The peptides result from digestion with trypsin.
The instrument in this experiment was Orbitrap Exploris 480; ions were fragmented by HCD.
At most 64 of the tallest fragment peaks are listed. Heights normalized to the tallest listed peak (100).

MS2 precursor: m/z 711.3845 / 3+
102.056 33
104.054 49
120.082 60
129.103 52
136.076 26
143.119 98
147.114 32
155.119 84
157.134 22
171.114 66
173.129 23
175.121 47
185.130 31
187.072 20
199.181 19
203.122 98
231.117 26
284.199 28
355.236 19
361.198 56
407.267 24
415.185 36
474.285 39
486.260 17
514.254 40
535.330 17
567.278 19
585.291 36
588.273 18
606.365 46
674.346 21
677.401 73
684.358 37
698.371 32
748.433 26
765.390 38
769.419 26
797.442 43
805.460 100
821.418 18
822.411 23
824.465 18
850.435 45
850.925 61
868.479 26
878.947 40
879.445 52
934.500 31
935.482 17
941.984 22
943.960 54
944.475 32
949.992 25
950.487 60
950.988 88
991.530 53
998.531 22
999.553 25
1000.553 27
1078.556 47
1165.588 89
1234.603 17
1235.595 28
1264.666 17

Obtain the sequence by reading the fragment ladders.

The precursor has m/z 711.3845 and charge 3+, which gives a neutral mass of 2131.132 Da.

y series, read from the C-terminus, starting from water plus a proton (19.018):
y1 147.114: +128.096 = K
y3 407.267: +260.153 = a mass that would fit F + L/I
y4 535.330: +128.063 = Q
y5 606.365: +71.035 = A
y6 677.401: +71.036 = A
y7 748.433: +71.032 = A
y8 805.460: +57.027 = G
y9 934.500: +129.040 = E
y10 991.530: +57.030 = G
y11 1078.556: +87.026 = S
y12 1165.588: +87.032 = S
y13 1264.666: +99.078 = V
Mass difference, last y ion to MH+: 867.47 = a gap (residues unknown)

Starting from a proton (1.007), the b series reads from the N-terminus:
b2 171.114: +170.107 = a mass that would fit A + V, or G + L/I
b4 415.185: +244.071 = a mass that would fit D + E, or M(+15.99) + P
b5 514.254: +99.069 = V
b6 585.291: +71.037 = A
b7 684.358: +99.067 = V
b8 797.442: +113.084 = L/I
b9 868.479: +71.037 = A

That gives [170.107][244.071]VAVLAVSSGEGAAAQ[260.153]K; these steps do not settle the rest. Read L as L or I.

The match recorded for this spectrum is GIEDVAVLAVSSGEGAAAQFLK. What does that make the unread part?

Gap 170.107 -> GI (170.106)
Gap 244.071 -> ED (244.070)
Gap 260.153 -> FL (260.152)
Peptide mass: 2131.116 Da (calculated).

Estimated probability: 0.99
Matched peaks:
immonium E	102.056
immonium F	120.082
y1-H2O	129.103
a2	143.119
y1	147.114
int(LA-CO)	157.134
b2	171.114
int(LA)	185.130
int(GE)	187.072
int(AVL)	284.199
int(AVLA)	355.236
y3	407.267
b4	415.185
a5	486.260
b5	514.254
y4	535.330
b6-H2O	567.278
b6	585.291
y5	606.365
y6	677.401
b7	684.358
y7	748.433
b8	797.442
y8	805.460
b9	868.479
y9	934.500
y10	991.530
y11	1078.556
y12	1165.588
y13	1264.666